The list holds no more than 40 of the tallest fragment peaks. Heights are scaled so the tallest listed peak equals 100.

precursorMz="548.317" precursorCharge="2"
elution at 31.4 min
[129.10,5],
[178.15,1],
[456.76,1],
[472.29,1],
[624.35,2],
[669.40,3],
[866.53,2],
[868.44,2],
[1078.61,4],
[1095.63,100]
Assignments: {"472.29": "y4", "624.35": "b6", "1095.63": "parent"}
Peptide matches:
1. RVAPAEPLSR (60%)
Precursor neutral mass: 1094.619 Da

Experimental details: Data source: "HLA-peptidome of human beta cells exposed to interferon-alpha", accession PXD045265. Sample from Homo sapiens. Undigested sample; no protease applied. Instrument | Q Exactive HF.